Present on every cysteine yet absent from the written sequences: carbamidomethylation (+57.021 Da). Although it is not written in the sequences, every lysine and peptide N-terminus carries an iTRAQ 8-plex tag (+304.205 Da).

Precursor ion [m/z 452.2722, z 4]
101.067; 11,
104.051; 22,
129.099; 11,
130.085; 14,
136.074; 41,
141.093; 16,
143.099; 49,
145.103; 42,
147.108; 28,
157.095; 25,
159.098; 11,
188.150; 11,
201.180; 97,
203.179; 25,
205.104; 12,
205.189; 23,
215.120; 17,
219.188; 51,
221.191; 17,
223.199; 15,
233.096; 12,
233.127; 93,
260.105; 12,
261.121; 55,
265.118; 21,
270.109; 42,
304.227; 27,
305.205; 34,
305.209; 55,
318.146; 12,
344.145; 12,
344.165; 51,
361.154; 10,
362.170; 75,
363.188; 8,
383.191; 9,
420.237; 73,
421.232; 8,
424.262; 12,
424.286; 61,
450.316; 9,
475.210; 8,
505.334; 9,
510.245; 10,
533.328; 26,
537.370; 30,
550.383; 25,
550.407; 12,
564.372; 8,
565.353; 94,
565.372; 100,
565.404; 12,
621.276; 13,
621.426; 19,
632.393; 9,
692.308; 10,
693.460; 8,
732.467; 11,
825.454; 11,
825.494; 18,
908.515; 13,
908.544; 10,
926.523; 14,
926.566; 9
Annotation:
b2	565.372
int. PYT	362.170
a1	424.286
immonium Y	136.074
a2	537.370
y2	550.383
immonium M	104.051
y3	621.426
b4	825.494
b5	926.523
b5-H2O	908.515
int. PYTMQ	621.276
y4-NH3	732.467
int. PYTMQA	692.308
int. TMQ	361.154
Putative peptide: FLPYTMQAVK
Posterior probability: 98%
Modified residues: only the fixed ones; Elemental formula: C71[13C]14H136N18[15N]2O20S; Calculated mass: 1805.0371 Da; Matched intensity: 27%; Backbone bonds with an ion: 5 of 9; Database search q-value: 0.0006; Neutral mass: 1805.060 Da; Order not shown by the fragments: F1-L2, P3-Y4, M6-Q7, V9-K10

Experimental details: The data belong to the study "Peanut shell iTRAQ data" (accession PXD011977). Taxon: Arachis hypogaea. Sample conditions: run type: fraction series; material: shell; extract: high-pH reversed-phase peptide fraction; itraq channels: mixed treatment conditions. Proteins were cut into peptides with trypsin. Spectrometer: TripleTOF 5600.